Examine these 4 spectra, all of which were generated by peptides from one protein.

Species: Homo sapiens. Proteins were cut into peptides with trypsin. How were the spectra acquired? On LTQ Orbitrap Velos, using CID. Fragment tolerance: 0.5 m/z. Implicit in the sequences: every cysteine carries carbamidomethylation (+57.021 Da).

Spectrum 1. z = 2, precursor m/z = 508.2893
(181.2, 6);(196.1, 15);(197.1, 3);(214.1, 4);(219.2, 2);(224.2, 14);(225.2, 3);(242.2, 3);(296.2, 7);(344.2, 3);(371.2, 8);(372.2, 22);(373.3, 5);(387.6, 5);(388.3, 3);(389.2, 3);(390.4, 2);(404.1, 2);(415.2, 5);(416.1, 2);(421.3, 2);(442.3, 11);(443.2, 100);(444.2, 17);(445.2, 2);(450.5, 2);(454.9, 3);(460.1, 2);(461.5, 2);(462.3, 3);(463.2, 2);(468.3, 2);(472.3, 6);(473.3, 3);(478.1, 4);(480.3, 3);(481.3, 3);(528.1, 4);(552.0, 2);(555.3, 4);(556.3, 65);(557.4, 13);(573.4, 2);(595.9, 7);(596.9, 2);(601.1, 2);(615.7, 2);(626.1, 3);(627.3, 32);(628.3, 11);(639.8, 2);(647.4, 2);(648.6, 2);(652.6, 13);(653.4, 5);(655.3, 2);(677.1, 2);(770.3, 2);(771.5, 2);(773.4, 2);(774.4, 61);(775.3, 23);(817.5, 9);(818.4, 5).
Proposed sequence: QLFALFDR[Label:13C(6)] (prob. 99%)
Fragment matches: 181.2: y1+; 296.2: y2+; 443.2: y3+; 556.3: y4+; 627.3: y5+; 774.4: y6+; 242.2: b2+; 389.2: b3+; 224.2: b2-H2O+; 371.2: b3-H2O+; 372.2: b3-NH3+; 442.3: b4-H2O+; 555.3: b5-H2O+; 817.5: b7-H2O+; 214.1: a2+; 373.3: b3-NH3+ iso1; 444.2: y3+ iso1; 557.4: y4+ iso1; 628.3: y5+ iso1; 775.3: y6+ iso1

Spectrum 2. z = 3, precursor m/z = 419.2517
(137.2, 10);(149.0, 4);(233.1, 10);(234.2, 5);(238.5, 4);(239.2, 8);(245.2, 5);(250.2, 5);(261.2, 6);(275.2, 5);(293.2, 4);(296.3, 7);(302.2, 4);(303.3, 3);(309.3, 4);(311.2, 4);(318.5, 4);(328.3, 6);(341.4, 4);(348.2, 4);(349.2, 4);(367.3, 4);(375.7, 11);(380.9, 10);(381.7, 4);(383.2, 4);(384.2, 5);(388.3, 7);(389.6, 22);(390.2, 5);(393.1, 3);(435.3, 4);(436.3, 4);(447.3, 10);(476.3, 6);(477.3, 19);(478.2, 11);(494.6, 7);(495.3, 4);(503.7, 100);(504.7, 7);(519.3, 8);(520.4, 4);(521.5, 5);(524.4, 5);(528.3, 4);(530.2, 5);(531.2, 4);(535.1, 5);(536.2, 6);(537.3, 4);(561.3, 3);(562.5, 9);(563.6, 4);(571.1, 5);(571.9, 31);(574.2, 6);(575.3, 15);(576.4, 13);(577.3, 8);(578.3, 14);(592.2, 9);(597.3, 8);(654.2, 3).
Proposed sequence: LK[Label:13C(6)15N(2)]LDWDGVR[Label:13C(6)15N(4)]K[Label:13C(6)15N(2)] (prob. 99%)
Fragment matches: 477.3: y4+; 592.2: y5+; 389.6: y6++; 447.3: y7++; 503.7: y8++; 571.9: y9++; 250.2: b2+; 137.2: y1-H2O+; 575.3: y5-NH3+; 233.1: b2-NH3+

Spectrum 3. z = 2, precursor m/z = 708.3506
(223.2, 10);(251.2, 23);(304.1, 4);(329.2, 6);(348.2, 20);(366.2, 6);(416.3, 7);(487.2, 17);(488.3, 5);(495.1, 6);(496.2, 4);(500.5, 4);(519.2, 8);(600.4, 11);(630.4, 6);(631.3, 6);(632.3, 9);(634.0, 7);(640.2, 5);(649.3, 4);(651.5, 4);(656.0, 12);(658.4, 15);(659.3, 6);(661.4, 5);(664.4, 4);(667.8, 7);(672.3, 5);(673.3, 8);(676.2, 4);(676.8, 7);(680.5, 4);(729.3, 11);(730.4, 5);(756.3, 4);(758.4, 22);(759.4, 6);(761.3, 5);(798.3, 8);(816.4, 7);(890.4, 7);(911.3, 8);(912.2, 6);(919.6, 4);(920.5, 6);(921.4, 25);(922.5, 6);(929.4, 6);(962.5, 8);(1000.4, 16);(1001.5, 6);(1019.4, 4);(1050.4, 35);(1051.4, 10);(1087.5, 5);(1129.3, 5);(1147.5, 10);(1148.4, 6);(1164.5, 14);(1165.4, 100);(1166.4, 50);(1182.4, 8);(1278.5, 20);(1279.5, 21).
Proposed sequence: HLDEYASIASSSK[Label:13C(6)15N(2)] (prob. 99%)
Fragment matches: 329.2: y3+; 416.3: y4+; 487.2: y5+; 600.4: y6+; 758.4: y8+; 921.4: y9+; 1050.4: y10+; 1165.4: y11+; 1278.5: y12+; 251.2: b2+; 366.2: b3+; 495.1: b4+; 658.4: b5+; 729.3: b6+; 816.4: b7+; 929.4: b8+; 1000.4: b9+; 1087.5: b10+; 1147.5: y11-H2O+; 348.2: b3-H2O+; 640.2: b5-H2O+; 798.3: b7-H2O+; 911.3: b8-H2O+; 223.2: a2+; 488.3: y5+ iso1; 659.3: b5+ iso1; 730.4: b6+ iso1; 759.4: y8+ iso1; 922.5: y9+ iso1; 1001.5: b9+ iso1; 1051.4: y10+ iso1; 1166.4: y11+ iso1

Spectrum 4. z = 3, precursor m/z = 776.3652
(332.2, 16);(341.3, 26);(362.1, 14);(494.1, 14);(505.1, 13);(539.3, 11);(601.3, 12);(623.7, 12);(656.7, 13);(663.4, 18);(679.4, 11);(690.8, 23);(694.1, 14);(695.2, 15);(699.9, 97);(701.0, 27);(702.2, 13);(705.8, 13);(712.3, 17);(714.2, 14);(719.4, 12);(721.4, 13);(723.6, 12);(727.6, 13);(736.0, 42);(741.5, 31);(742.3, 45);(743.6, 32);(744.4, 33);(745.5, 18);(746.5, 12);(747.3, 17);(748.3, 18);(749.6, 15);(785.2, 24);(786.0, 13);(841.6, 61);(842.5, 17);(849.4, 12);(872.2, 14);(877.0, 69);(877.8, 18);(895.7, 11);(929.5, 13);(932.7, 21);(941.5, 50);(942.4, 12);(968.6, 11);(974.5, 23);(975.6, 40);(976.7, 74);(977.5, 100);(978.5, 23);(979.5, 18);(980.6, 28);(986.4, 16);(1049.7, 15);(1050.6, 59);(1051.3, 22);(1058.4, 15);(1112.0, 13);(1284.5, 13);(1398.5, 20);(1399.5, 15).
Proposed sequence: NLM[Oxidation]AEALGIPVTDHTYEDCR[Label:13C(6)] (prob. 99%)
Fragment matches: 341.3: y2+; 748.3: y5+; 849.4: y6+; 986.4: y7+; 1398.5: y11+; 699.9: y11++; 785.2: y13++; 841.6: y14++; 877.0: y15++; 941.5: y16++; 976.7: y17++; 1050.6: y18++; 929.5: b9+; 872.2: b16++; 742.3: b7-NH3+; 1399.5: y11+ iso1

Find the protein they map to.
Lysophosphatidylcholine acyltransferase 2 (LPCAT2, Q7L5N7).

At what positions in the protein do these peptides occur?
NLMAEALGIPVTDHTYEDCR (308-327), LKLDWDGVRK (353-362), HLDEYASIASSSK (363-375), QLFALFDR (398-405).

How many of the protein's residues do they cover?
51 of 544 amino acid residues (9%).